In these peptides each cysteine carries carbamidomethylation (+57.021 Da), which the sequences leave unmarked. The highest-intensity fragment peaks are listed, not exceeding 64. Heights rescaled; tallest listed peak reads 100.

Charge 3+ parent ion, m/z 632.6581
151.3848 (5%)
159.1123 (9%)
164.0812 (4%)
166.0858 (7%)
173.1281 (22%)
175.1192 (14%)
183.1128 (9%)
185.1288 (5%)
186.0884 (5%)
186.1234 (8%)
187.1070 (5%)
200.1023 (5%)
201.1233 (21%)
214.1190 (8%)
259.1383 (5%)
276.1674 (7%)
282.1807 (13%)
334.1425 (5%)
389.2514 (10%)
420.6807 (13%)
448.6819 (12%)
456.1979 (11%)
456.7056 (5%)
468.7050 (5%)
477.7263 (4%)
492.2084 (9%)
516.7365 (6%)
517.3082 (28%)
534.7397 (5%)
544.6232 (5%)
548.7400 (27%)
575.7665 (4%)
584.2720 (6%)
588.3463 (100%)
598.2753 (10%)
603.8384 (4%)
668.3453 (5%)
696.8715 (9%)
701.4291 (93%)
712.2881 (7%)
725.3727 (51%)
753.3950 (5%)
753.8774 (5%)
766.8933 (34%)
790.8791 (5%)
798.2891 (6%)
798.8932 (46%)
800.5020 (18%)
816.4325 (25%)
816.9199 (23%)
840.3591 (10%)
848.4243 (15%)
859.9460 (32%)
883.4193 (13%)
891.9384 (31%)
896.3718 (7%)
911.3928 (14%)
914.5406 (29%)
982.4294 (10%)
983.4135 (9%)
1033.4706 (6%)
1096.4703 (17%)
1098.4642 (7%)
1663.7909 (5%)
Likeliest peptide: ISVM[Oxidation]GGEQAANVLAQITR with a sodium ion in place of a proton (+21.982 Da); the site is not settled
Confidence: strong, 90%
Other possibilities: -
Precursor neutral mass: 1894.952 Da
Fragment assignments: 159.1123: int SV-CO | 173.1281: a2 | 175.1192: y1 | 183.1128: b2-H2O | 185.1288: int LA | 186.0884: int AN | 186.1234: y3-H2O++ | 187.1070: int SV | 200.1023: int QA | 201.1233: b2 | 214.1190: int NV | 259.1383: y2-NH3 | 276.1674: y2 | 282.1807: b3-H2O | 334.1425: int SVM[Oxidation] | 389.2514: y3 | 517.3082: y4 | 588.3463: y5 | 668.3453: y12++ | 696.8715: y13++ | 701.4291: y6 | 712.2881: b7 | 725.3727: y14++ | 766.8933: y15-CH4SO++ | 798.8932: y15++ | 800.5020: y7 | 816.4325: y16-CH4SO++ | 840.3591: b8 | 848.4243: y16++ | 859.9460: y17-CH4SO++ | 883.4193: y17-NH3++ | 891.9384: y17++ | 911.3928: b9 | 914.5406: y8 | 982.4294: b10 | 1096.4703: b11

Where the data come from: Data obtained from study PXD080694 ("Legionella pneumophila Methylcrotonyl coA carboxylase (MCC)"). The study's record names Legionella pneumophila subsp. pneumophila and Legionella pneumophila subsp. pneumophila str. Philadelphia 1. Experimental condition: strain: Philadelphia 1 (ATCC 33152); extract: StrepXT affinity purification, SDS-PAGE gel band. Enzyme: trypsin. The mass spectrometer was Orbitrap Exploris 240.